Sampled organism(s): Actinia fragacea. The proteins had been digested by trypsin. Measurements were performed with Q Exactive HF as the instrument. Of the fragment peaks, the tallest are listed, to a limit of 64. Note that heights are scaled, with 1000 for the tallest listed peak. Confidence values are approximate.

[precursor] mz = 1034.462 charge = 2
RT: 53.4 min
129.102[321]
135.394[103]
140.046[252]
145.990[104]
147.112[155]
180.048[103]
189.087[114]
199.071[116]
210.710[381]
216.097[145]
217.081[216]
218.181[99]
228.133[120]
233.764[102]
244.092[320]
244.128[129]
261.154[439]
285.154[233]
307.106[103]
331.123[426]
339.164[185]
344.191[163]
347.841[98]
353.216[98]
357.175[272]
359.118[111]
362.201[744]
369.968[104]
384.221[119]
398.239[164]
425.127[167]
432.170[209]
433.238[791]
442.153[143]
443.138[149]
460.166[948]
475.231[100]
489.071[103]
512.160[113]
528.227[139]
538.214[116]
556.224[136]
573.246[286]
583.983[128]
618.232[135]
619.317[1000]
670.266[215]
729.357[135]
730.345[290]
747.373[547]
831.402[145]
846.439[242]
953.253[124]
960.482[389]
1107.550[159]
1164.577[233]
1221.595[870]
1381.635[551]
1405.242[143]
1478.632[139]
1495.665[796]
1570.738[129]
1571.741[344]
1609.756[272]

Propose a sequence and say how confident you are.
TDNELNC[Carbamidomethyl]GGFNVQWATNK
Probability: 0.99

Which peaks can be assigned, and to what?
147.112 (y1) | 261.154 (y2) | 362.201 (y3) | 433.238 (y4) | 619.317 (y5) | 747.373 (y6) | 846.439 (y7) | 960.482 (y8) | 1107.550 (y9) | 1164.577 (y10) | 1221.595 (y11) | 1381.635 (y12) | 1495.665 (y13) | 217.081 (b2) | 331.123 (b3) | 460.166 (b4) | 573.246 (b5) | 129.102 (y1-H2O) | 244.128 (y2-NH3) | 344.191 (y3-H2O) | 729.357 (y6-H2O) | 730.345 (y6-NH3) | 1478.632 (y13-NH3) | 199.071 (b2-H2O) | 442.153 (b4-H2O) | 443.138 (b4-NH3) | 556.224 (b5-NH3) | 670.266 (b6-NH3) | 189.087 (a2) | 432.170 (a4) | 216.097 (internal-TN) | 228.133 (internal-LN) | 244.092 (internal-NE) | 339.164 (internal-NEL-H2O) | 357.175 (internal-NEL) | 359.118 (internal-DNE)

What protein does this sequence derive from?
Uncharacterized protein LOC116290838 (LOC116290838, A0A6P8HMD9, Actinia tenebrosa), residues 50 to 67.